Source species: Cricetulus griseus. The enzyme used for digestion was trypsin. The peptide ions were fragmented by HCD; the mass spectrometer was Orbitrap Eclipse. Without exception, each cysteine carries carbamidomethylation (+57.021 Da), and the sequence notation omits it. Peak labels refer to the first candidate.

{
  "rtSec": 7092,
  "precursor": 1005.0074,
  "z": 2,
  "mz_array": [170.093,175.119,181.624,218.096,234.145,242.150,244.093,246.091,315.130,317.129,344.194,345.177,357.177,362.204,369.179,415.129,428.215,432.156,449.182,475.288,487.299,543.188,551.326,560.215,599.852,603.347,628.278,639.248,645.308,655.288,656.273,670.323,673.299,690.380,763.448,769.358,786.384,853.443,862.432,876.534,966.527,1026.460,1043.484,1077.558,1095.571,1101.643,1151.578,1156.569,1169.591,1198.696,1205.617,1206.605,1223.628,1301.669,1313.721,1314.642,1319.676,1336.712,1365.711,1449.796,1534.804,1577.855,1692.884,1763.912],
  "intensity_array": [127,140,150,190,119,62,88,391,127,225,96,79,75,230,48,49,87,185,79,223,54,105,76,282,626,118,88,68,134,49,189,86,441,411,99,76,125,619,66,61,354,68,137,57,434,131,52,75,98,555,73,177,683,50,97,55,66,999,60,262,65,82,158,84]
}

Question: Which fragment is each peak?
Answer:
218.096  a2
234.145  y2
242.150  internal QI
244.093  internal DQ
246.091  b2
315.130  internal ADQ
317.129  b3
344.194  y3-H2O
345.177  y3-NH3
357.177  internal DQI
362.204  y3
415.129  b4-NH3
428.215  internal ADQI
432.156  b4
475.288  y4
543.188  b5-NH3
560.215  b5
603.347  y5
645.308  a6
655.288  b6-H2O
656.273  b6-NH3
673.299  b6
690.380  y6
769.358  b7-NH3
786.384  b7
853.443  y7
966.527  y8
1026.460  b9-NH3
1043.484  b9
1077.558  y9-H2O
1095.571  y9
1156.569  b10
1205.617  y10-H2O
1206.605  y10-NH3
1223.628  y10
1319.676  y11-NH3
1336.712  y11
1449.796  y12
1577.855  y13
1692.884  y14
1763.912  y15

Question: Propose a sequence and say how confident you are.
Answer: NMADQIIQEIYSQIQSK (99%)
Looks chimeric with: GLLSEPGPSSLMPVLGYDPPQLYLAQLR, 3+, precursor 1004.54. Ions: y1 175.119, y4 487.299, y6 763.448, y7 876.534, y9 1101.643, b12 1169.591, y10 1198.696, y11 1313.721, b14 1365.711